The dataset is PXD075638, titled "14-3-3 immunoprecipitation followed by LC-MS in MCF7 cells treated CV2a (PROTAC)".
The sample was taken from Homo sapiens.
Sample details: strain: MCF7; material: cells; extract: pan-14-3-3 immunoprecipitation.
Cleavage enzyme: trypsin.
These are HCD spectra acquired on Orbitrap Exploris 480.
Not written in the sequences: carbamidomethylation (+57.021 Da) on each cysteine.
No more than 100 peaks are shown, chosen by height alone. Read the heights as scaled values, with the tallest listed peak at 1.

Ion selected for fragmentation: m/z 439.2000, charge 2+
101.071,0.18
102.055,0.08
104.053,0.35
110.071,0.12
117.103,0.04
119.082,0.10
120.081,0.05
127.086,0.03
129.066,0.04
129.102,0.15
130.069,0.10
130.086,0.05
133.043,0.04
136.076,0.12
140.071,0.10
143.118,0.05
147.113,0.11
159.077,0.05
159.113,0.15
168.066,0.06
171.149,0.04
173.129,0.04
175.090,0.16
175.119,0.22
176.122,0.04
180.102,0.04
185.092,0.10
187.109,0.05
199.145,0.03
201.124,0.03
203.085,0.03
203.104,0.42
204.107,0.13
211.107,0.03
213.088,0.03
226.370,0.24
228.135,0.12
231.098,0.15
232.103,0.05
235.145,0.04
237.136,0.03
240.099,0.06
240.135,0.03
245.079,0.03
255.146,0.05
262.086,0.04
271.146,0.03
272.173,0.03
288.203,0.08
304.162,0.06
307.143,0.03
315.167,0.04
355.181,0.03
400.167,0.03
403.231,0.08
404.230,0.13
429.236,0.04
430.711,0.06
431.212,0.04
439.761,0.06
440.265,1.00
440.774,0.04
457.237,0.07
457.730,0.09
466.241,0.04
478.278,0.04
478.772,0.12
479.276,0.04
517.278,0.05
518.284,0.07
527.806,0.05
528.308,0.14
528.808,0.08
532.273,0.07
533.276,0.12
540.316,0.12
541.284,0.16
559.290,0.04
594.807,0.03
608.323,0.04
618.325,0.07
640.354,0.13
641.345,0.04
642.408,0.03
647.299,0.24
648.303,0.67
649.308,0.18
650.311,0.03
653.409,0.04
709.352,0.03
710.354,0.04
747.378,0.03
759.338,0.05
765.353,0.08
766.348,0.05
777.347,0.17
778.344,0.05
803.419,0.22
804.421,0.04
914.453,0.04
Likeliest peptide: TEDEVER (prob. 0.95)
PTMs: none
Chemical formula: C34H56N10O17
Mass error: +3.4 ppm
Precursor neutral mass: 876.385 Da
Residues the ladder does not order: T1-E2
Identified fragments: 175.12 = y1, 304.16 = y2, 403.23 = y3, 532.27 = y4, 647.30 = y5, 231.10 = b2, 213.09 = b2-H2O, 203.10 = a2, 102.06 = imm E, 176.12 = y1 13C, 204.11 = a2 13C, 232.10 = b2 13C